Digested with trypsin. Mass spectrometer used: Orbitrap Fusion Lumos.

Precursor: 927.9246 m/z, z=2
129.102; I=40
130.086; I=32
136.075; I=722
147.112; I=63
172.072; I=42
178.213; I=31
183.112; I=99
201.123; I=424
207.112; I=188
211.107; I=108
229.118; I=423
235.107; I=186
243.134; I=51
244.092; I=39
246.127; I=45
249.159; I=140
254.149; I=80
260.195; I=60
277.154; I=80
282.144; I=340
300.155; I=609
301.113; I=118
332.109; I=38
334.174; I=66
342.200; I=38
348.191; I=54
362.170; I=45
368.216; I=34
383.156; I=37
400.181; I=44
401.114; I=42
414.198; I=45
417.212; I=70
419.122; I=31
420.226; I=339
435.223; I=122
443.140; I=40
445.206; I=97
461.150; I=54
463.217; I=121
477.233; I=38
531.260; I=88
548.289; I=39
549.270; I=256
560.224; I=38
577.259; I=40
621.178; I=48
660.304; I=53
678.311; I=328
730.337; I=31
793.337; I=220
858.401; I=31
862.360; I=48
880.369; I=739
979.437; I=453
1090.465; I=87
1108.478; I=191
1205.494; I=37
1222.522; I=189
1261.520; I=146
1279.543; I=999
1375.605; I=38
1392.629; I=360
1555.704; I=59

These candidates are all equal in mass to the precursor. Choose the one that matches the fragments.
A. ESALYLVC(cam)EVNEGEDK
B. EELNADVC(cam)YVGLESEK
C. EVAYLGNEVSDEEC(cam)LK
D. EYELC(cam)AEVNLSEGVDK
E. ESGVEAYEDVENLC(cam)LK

C = EVAYLGNEVSDEEC(cam)LK.

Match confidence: very high
Assignments: y1 147.112; y2 260.195; y3 420.226; y4 549.270; y5 678.311; y6 793.337; y7 880.369; y8 979.437; y9 1108.478; y10 1222.522; y11 1279.543; y12 1392.629; b2 229.118; b3 300.155; b4 463.217; y1-H2O 129.102; y1-NH3 130.086; y4-H2O 531.260; y5-H2O 660.304; y7-H2O 862.360; y9-H2O 1090.465; y10-NH3 1205.494; y12-NH3 1375.605; b2-H2O 211.107; b3-H2O 282.144; b4-H2O 445.206; b7-NH3 730.337; b8-H2O 858.401; a2 201.123; a4 435.223; int. GN 172.072; int. AY-CO 207.112; int. AY 235.107; int. NE 244.092; int. YL-CO 249.159; int. YL 277.154; int. GNE 301.113; int. SDE 332.109; int. VAY 334.174; int. AYL 348.191; int. GNEV 400.181; int. EEC(cam)-H2O 401.114; int. LGNE 414.198; int. EEC(cam) 419.122; int. SDEE 461.150; imm. Y 136.075